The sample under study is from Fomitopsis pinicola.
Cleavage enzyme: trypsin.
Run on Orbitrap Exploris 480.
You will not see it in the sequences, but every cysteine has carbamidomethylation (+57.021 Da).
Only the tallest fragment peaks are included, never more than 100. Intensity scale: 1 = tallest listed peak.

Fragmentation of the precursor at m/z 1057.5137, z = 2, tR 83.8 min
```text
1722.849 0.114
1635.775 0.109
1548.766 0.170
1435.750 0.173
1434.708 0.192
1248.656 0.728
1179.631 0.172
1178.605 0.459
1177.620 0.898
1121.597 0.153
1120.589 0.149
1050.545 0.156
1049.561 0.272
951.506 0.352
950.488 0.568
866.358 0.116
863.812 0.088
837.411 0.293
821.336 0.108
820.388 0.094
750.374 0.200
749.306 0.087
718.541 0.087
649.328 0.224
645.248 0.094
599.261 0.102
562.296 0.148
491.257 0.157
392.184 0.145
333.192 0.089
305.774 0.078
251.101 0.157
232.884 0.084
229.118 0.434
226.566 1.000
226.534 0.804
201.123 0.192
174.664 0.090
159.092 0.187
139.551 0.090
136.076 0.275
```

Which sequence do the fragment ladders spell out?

Precursor: m/z 1057.5137; charge: 2+; neutral mass: 2113.013 Da.

y fragments, read from the C-terminus, starting with one water and one proton (19.018):
y2 333.192: +314.174 = a gap that may be K + W (this step gives no order)
y4 491.257: +158.065 = a gap that may be A + S, or G + T (this step gives no order)
y5 562.296: +71.039 = A
y6 649.328: +87.032 = S
y7 750.374: +101.046 = T
y8 837.411: +87.037 = S
y9 950.488: +113.077 = L/I
y10 1049.561: +99.073 = V
y11 1120.589: +71.028 = A
y12 1177.620: +57.031 = G
y13 1248.656: +71.036 = A
y15 1548.766: +300.110 = a gap that may be H + Y, or N + W (this step gives no order)
y17 1722.849: +174.083 = tentatively S + S
Remaining mass between the last y ion and MH+: 391.17 = a gap, left open

For the b series, read from the N-terminus and start from a proton (1.007):
b2 229.118: +228.111 = a gap that may be D + L/I, or E + V, or M + P (this step gives no order)
b3 392.184: +163.066 = Y
b? 866.358: +474.174 = a gap, left open

The steps fix (228.111 Da)Y(174.083 Da)(300.110 Da)AGAVLSTSA(158.065 Da)(314.174 Da), where a mass stands for residues that they leave open. Each L may be isoleucine.

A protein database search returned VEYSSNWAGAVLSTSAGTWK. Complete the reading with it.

228.111 = VE (calculated 228.111)
174.083 = SS (calculated 174.064)
300.110 = NW (calculated 300.122)
158.065 = GT (calculated 158.069)
314.174 = WK (calculated 314.174)
Peptide mass: 2113.012 Da (calculated).

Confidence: confident, 99%
Fragment annotation: Imm-Y = 136.08; Imm-W = 159.09; a2 = 201.12; b2 = 229.12; int. YS = 251.10; y2 = 333.19; b3 = 392.18; y4 = 491.26; y5 = 562.30; y6 = 649.33; y7 = 750.37; y8-NH3 = 820.39; y8 = 837.41; b7 = 866.36; y9 = 950.49; y10 = 1049.56; y11 = 1120.59; y11 M+1 = 1121.60; y12 = 1177.62; y13 = 1248.66; y15 = 1548.77; y17 = 1722.85